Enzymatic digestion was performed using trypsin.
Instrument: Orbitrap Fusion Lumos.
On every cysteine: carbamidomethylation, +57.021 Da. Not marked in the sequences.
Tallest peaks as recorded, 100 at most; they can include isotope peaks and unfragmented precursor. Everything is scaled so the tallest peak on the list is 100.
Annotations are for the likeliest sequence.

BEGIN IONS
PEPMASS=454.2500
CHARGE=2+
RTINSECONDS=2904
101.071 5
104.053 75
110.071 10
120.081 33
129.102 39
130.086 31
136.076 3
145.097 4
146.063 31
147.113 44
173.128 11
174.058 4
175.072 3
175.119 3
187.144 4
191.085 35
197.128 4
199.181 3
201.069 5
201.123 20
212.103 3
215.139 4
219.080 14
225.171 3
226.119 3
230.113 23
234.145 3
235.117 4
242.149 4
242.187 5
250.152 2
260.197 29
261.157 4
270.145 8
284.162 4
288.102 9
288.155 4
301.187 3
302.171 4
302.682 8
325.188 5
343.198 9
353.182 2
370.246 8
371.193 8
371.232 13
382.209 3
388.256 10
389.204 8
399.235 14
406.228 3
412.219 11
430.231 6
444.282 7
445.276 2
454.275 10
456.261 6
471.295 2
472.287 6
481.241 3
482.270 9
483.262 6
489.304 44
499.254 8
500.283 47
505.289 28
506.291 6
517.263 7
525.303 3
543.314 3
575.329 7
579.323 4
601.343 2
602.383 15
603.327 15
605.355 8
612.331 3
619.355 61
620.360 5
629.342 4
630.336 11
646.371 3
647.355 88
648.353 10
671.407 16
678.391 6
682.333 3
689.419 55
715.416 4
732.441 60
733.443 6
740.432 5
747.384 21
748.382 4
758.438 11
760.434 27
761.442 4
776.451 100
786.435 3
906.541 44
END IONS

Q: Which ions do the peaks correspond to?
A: y_1 147.113, y_2 260.197, y_3 388.256, y_4 489.304, y_5 602.383, y_6 689.419, y_7 776.451, b_2 219.080, y_1-H2O 129.102, y_1-NH3 130.086, y_2-H2O 242.187, y_3-H2O 370.246, y_3-NH3 371.232, y_4-H2O 471.295, y_6-H2O 671.407, y_7-H2O 758.438, b_2-H2O 201.069, b_3-H2O 288.102, a_2 191.085, internal-SSL-H2O 270.145, internal-SLT-H2O 284.162, internal-SSL 288.155, internal-SLT 302.171, internal-LTQ-H2O 325.188, internal-LTQ 343.198, internal-SSLT 389.204, internal-SLTQ 430.231, Imm-Q 101.071, Imm-M 104.053

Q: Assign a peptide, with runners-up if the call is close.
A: MSSLTQLK (99%)

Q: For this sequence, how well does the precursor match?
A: The m/z calculates to 454.2495, so the error is +1.1 ppm.